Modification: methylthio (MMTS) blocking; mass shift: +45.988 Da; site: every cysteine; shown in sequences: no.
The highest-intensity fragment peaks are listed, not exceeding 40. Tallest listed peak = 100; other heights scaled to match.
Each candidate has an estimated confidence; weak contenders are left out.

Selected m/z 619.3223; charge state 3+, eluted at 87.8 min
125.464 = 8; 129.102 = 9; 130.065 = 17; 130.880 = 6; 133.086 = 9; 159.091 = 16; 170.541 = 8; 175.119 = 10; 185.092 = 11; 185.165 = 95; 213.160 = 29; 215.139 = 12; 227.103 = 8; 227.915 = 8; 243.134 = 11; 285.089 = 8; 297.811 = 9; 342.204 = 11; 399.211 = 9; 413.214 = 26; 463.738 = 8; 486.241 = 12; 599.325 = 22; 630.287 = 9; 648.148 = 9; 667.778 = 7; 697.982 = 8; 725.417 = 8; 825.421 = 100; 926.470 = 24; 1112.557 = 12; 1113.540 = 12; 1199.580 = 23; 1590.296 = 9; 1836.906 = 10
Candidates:
1) LVELTTSWTPELSSHR - very high
Modifications: none; Formula: C82H130N22O27; Error: -1.3 ppm; Observed mass: 1854.945 Da; Order not fixed by the main ion series: L1-V2, L4-T6, P10-E11, S14-H15
Annotated peaks: y1 at 175.119, y3 at 399.211, y4 at 486.241, y5 at 599.325, y7 at 825.421, y7²⁺ at 413.214, y8 at 926.470, y8²⁺ at 463.738, y9 at 1112.557, y10 at 1199.580, b2 at 213.160, b3 at 342.204, a2 at 185.165, internal LT at 215.139, internal PE at 227.103, internal EL at 243.134, imm. W at 159.091

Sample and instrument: Sample species: Marchantia polymorpha. Proteins were cut into peptides with trypsin. Instrument: Orbitrap Exploris 480 (fragmentation by HCD).